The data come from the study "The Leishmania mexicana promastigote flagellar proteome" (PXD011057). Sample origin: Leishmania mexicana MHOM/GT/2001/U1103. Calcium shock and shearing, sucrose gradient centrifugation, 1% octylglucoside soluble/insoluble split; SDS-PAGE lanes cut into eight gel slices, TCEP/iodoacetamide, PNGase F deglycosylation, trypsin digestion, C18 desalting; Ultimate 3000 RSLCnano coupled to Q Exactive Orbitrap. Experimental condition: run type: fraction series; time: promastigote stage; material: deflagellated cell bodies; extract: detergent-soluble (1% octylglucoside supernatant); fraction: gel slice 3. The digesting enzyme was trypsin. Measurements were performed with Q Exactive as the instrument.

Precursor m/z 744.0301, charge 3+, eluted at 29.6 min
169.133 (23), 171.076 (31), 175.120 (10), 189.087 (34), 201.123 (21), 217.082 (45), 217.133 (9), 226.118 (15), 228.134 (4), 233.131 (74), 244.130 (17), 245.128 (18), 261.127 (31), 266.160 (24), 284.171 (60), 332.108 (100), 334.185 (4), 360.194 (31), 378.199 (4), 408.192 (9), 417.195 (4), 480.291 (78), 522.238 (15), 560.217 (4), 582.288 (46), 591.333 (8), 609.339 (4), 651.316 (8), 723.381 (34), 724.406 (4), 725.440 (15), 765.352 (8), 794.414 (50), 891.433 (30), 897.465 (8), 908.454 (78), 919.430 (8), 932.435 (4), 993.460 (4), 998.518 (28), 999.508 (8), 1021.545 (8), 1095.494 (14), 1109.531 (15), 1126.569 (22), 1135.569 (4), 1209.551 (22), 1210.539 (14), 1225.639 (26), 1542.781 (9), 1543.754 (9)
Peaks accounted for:
* 284.171 = y2+ +HK
* 480.291 = y4+ +PV
* 609.339 = y5+ +E
* 723.381 = y6+ +N
* 794.414 = y7+ +A
* 908.454 = y8+ +N
* 1021.545 = y9+ +I
* 1135.569 = y10+ +N
* 1542.781 = y13+ +PFY
* 217.082 = b2+ +TD
* 332.108 = b3+ +D
* 560.217 = b5+ +ID
* 932.435 = b8+ +KPF
* 1095.494 = b9+ +Y
* 1209.551 = b10+ +N
* 266.160 = y2-H2O+
* 591.333 = y5-H2O+
* 891.433 = y8-NH3+
* 998.518 = y17-H2O++
* 189.087 = a2+
* 217.133 = int PF-CO
* 228.134 = int NI
* 244.130 = int DK
* 245.128 = int PF
* 334.185 = int PVH
* 408.192 = int PFY
* 522.238 = int PFYN
Possible sequences: {"TDDIDKPFYNINANEPVHK": "99%"}
Mass error: -0.8 ppm | Share of listed intensity explained: 62% | Protein match: V-type proton ATPase subunit a (LMXM_23_1510, E9AWI3) | Organism: Leishmania mexicana | Neutral mass: 2229.068 Da